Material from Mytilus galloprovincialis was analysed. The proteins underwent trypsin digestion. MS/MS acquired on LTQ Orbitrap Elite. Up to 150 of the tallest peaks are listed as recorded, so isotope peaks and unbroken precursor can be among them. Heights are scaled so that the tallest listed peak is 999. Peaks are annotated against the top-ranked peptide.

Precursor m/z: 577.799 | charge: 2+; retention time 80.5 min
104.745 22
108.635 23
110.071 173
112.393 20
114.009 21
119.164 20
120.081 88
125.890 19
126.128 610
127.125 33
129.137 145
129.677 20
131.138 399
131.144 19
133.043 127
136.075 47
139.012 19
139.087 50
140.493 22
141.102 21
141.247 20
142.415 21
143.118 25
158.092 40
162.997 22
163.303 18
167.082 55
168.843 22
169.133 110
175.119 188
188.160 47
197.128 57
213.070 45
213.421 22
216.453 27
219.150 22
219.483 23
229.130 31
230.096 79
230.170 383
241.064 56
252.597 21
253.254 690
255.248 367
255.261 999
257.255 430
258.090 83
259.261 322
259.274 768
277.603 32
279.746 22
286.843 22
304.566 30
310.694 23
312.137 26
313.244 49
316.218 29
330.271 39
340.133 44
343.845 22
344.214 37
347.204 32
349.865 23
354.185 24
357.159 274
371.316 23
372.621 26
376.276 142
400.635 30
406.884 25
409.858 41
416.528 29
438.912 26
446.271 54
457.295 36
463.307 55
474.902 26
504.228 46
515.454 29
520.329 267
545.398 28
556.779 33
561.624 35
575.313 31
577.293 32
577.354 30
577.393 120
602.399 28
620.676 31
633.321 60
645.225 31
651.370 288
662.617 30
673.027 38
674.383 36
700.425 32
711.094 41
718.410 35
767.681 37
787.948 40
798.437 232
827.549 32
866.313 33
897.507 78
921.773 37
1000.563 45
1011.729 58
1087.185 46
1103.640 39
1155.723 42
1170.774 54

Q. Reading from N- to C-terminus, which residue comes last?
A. Lysine, symbol K.

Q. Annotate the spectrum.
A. {"126.128": "reporter", "131.138": "reporter", "230.170": "tag ion", "651.370": "y4", "357.159": "b3", "520.329": "y3", "798.437": "y5", "129.137": "reporter", "376.276": "y1", "133.043": "a1", "120.081": "imm F", "258.090": "b2", "230.096": "a2", "897.507": "y6", "463.307": "y2", "504.228": "b4", "127.125": "reporter", "131.144": "reporter"}

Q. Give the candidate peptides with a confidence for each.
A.
1. C[Carbamidomethyl]PVFMGSK[TMT6plex] (confidence 0.99)

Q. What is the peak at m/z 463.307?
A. m/z 463.307 is labelled y2, which refers to the last 2 residues (SK), charge 1+.

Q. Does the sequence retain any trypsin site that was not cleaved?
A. It has none.